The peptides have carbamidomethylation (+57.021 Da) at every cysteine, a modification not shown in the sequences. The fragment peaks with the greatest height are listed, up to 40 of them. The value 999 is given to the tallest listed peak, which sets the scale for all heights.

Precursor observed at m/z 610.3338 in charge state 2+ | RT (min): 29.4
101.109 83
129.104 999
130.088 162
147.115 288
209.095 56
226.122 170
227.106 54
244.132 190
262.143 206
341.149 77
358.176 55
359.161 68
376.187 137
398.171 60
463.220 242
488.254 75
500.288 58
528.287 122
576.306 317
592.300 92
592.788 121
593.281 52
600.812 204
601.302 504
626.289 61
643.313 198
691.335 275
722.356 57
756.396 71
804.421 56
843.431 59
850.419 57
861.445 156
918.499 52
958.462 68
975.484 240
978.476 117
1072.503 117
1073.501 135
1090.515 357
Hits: {"KIQQSFPSER": "90%"}
Modifications: none | Formula: C53H86N16O17 | Calculated monoisotopic mass: 1218.6357 Da | Explained intensity: 6% | Backbone bonds with an ion: 4 of 9 | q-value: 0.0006 | Protein's organism: Carnobacterium divergens | Order not fixed by the main ion series: K1-I2, S5-F6, P7-R10
Ion assignments: 101.109 = a1; 488.254 = y4; 722.356 = y6; 850.419 = y7; 978.476 = y8

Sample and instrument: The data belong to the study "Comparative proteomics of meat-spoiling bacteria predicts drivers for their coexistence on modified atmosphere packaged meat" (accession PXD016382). Recorded for this sample: material: bacterial cells; medium: meat simulation medium; time: exponential growth phase. Protein digestion was performed with trypsin. Peptides were fragmented with HCD and the spectra were recorded on Q Exactive HF-X.